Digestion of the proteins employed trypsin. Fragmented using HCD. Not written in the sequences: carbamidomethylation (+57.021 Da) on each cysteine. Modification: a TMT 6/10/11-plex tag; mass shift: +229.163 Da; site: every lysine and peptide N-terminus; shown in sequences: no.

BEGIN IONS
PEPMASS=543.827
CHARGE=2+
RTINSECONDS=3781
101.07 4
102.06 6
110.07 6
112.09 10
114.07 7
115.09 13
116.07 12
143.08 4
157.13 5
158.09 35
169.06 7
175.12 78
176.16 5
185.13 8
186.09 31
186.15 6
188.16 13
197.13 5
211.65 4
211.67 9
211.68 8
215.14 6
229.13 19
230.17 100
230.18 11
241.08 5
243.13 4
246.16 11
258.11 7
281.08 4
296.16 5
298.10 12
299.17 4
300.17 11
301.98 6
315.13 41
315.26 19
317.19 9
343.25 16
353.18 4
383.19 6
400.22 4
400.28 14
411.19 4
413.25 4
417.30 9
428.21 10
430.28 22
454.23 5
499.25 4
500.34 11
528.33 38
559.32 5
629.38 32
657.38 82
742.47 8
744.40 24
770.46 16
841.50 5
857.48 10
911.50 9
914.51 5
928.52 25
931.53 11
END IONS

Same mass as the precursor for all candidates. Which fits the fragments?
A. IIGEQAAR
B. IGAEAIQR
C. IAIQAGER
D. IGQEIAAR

The answer is D. Count the b and y ions that match: 7 for A, 4 for B, 3 for C and 12 for D.

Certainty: very strong, 99%
What each peak is:
imm(Q): 101.07
imm(E): 102.06
imm(R-NH3): 112.09
int. AA-CO: 115.09
int. AA: 143.08
int. IA-CO: 157.13
y1-NH3: 158.09
y1: 175.12
int. IA: 185.13
int. GQ: 186.09
int. EI-CO: 215.14
y2-NH3: 229.13
tag ion: 230.17
int. EI: 243.13
y2: 246.16
int. QE: 258.11
y3-NH3: 300.17
int. GQE: 315.13
a1: 315.26
y3: 317.19
b1: 343.25
b2: 400.28
y4-NH3: 413.25
int. GQEI: 428.21
y4: 430.28
a3: 500.34
b3: 528.33
y5: 559.32
a4: 629.38
b4: 657.38
a5: 742.47
y7: 744.40
b5: 770.46
b6: 841.50